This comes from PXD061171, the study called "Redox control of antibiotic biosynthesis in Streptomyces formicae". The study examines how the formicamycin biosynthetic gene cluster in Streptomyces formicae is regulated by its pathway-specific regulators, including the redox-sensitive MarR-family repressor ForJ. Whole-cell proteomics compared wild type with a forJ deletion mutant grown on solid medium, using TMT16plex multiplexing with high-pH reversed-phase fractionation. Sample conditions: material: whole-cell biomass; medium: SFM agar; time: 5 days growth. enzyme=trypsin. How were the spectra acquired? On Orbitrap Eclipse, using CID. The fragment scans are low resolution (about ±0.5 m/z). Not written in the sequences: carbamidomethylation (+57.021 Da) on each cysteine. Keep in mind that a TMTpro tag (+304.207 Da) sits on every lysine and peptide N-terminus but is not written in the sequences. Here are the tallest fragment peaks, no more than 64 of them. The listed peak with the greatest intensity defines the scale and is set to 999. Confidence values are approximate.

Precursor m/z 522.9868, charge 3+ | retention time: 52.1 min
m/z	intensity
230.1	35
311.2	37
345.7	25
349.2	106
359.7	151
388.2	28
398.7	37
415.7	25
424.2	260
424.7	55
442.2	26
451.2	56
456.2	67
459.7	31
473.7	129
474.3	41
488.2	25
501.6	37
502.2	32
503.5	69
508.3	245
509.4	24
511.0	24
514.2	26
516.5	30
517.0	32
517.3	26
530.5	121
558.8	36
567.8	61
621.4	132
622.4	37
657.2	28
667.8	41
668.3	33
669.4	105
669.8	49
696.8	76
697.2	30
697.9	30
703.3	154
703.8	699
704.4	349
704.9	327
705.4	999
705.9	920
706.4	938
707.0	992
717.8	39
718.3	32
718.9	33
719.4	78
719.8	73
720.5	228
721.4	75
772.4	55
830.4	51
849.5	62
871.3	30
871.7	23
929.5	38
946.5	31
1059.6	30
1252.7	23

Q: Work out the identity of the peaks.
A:
359.7,b4++
424.2,b5++
451.2,y1
473.7,b6++
508.3,y2
509.4,y2 isotope
530.5,b7++
558.8,b8++
621.4,y3
622.4,y3 isotope
703.3,y4-NH3
718.3,b4
720.5,y4
721.4,y4 isotope
849.5,y5
946.5,b6
1059.6,b7

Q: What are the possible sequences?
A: GRAEEVLGK
Probability correct: 99%

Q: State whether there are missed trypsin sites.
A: 1 skipped, after R2.

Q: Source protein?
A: Ribosomal RNA small subunit methyltransferase G (rsmG, A0A291QC41), residues 124 to 132.

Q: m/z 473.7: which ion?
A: What appears at m/z 473.7 is b6++, namely the first 6 residues (GRAEEV), charge 2+.